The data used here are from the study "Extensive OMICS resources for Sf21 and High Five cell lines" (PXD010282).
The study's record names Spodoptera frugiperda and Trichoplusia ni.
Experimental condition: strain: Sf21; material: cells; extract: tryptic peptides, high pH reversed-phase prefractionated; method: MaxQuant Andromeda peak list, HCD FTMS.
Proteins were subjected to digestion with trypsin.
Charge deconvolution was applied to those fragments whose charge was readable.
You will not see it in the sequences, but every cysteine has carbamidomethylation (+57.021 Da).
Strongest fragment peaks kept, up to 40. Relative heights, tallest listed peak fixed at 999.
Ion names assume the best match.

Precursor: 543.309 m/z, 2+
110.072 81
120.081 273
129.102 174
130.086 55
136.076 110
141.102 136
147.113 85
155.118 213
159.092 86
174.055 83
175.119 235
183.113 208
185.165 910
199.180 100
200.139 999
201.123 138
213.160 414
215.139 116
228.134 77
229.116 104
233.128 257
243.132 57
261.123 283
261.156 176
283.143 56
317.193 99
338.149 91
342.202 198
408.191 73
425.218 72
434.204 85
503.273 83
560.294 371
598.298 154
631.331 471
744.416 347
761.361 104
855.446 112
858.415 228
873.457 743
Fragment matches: 175.119 y1 +R, 317.193 y3 +AA, 503.273 y4 +W, 560.294 y5 +G, 631.331 y6 +A, 744.416 y7 +L, 873.457 y8 +E, 213.160 b2 +LV, 342.202 b3 +E, 855.446 y8-H2O, 185.165 a2, 201.123 internal-VE-CO, 215.139 internal-EL-CO, 229.116 internal-VE, 243.132 internal-EL, 159.092 imm W
ID: LVELAGWAAR [high, 99%]
Elemental formula: C50H80N14O13
Bond coverage: 7 of 9
Precursor neutral mass: 1084.603 Da
Order taken from the database: L1-V2